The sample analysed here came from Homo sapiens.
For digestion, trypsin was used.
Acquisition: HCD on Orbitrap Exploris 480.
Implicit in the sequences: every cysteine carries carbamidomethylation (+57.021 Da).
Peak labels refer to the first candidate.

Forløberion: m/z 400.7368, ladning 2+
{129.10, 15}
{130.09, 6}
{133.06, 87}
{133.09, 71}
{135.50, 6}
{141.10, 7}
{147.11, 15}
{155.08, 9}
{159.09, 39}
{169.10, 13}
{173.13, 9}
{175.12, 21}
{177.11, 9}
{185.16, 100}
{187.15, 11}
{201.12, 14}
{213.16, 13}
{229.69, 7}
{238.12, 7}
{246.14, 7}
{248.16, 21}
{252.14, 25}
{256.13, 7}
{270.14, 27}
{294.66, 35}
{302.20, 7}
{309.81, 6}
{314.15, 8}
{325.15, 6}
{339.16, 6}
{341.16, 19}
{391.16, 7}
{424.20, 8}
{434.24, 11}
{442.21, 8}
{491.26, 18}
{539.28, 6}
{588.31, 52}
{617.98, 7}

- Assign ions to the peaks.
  {"147.11": "y1 +K", "248.16": "y2 +T", "434.24": "y3 +W", "491.26": "y4 +G", "588.31": "y5 +P", "294.66": "y5²⁺", "213.16": "b2 +LV", "129.10": "y1-H2O", "130.09": "y1-NH3", "185.16": "a2", "155.08": "internal PG", "341.16": "internal PGW", "442.21": "internal PGWT", "159.09": "immonium W"}

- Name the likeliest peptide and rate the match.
  1. LVPGWTK [98%]

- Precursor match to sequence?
  Using the theoretical m/z of 400.7369, one obtains an error of -0.2 ppm.

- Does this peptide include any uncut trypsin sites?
  There are none.